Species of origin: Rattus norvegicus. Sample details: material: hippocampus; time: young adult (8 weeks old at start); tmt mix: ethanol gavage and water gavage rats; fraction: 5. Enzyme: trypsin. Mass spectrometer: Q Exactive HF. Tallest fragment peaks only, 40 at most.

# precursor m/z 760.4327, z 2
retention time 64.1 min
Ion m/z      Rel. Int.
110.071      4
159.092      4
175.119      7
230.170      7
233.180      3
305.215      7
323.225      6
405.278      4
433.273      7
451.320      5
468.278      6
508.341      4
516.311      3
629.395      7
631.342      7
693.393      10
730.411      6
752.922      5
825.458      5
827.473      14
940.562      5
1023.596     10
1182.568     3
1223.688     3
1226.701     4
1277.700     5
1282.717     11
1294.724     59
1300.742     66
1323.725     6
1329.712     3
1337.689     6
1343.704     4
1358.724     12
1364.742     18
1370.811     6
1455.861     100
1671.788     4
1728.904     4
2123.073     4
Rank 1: [+304.2071]-QM[+15.9949]LPLNTNIR 90%
Modifications: a TMTpro tag on the N-terminus and oxidation on M2
Calculated mass: 1518.8513 Da
Precursor error: -0.3 ppm
Matched intensity: 17%
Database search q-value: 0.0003
Taxon: Rattus norvegicus
Residues the ladder does not order: P4-I9
Fragment annotation: 175.119 [y1+] | 305.215 [tag ion] | 405.278 [a1+] | 433.273 [b1+] | 516.311 [b2-CH4SO+] | 629.395 [b3-CH4SO+] | 693.393 [b3+] | 827.473 [y7+] | 940.562 [y8+] | 1023.596 [y9-CH4SO+]